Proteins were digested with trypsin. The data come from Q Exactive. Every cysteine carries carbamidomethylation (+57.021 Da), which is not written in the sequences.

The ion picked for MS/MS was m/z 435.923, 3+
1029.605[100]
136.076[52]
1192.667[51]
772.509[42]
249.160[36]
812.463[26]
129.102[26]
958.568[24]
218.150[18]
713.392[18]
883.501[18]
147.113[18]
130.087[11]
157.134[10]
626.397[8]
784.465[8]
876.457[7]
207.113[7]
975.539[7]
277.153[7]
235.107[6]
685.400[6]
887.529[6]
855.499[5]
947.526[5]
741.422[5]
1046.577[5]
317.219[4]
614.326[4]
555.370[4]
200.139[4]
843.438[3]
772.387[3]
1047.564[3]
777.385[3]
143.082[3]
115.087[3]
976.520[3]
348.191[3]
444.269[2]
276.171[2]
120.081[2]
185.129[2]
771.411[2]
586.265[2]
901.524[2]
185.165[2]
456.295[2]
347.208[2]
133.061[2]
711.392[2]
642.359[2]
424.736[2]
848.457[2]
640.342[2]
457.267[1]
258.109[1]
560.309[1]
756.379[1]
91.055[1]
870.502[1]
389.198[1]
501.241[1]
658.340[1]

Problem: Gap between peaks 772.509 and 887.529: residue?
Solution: Here the gap is 115.020, a match for aspartate (D) with its residue mass of 115.027.

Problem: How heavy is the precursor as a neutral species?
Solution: With 1.00728 as the proton mass, (m/z − 1.00728) × 3 = 1304.747 Da.

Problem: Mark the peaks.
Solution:
mz,ion
147.113,y1 +K
218.150,y2 +A
317.219,y3 +V
772.509,y7
887.529,y8 +D
444.269,y8++
958.568,y9 +A
1029.605,y10 +A
1192.667,y11 +Y
277.153,b2 +LY
348.191,b3 +A
777.385,b7
389.198,b7++
129.102,y1-H2O
130.087,y1-NH3
200.139,y2-H2O
870.502,y8-NH3
249.160,a2
115.087,int AA-CO
143.082,int AA
207.113,int YA-CO
235.107,int YA
258.109,int AAD
456.295,int SRLV
136.076,immonium Y

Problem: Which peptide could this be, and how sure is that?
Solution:
  LYAADSRLVVAK | 99%

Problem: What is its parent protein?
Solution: Histidine-binding periplasmic protein (hisJ, P02910, Salmonella typhimurium), residues 109 to 120; the same sequence is also encoded elsewhere (other genes: 4).